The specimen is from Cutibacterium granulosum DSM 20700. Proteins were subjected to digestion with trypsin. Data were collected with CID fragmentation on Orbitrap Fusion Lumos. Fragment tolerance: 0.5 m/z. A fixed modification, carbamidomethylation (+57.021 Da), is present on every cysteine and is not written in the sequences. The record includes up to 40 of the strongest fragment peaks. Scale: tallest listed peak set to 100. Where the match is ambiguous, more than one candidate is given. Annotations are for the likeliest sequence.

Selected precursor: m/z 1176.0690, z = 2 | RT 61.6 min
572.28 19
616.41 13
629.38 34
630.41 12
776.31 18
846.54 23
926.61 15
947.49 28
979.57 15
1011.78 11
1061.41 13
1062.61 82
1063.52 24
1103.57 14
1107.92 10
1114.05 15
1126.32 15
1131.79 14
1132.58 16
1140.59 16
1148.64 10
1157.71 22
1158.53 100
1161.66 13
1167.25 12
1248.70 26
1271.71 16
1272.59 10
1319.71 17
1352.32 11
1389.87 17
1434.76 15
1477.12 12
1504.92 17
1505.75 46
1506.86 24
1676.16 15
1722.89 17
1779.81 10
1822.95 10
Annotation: 572.28 = y5 or y11-18^2; 629.38 = y6; 630.41 = y6+i; 846.54 = b8; 947.49 = y9; 1062.61 = y10; 1063.52 = y10+i; 1103.57 = b11; 1131.79 = y22-18^2; 1140.59 = y22^2; 1161.66 = y11; 1167.25 = precursor-18^2; 1248.70 = y12; 1271.71 = b13-18; 1272.59 = b13-18+i; 1319.71 = y13; 1434.76 = y14; 1505.75 = y15; 1506.86 = y15+i; 1722.89 = b17; 1779.81 = b18; 1822.95 = y18
Top candidate: ALQSEFGIADASVN(deam)GNFGPATQR
P(correct): 0.95
Modifications: deamidation on N14 | Mass error: +1.9 ppm | Matched intensity: 58% | Backbone bonds with an ion: 11 of 22 | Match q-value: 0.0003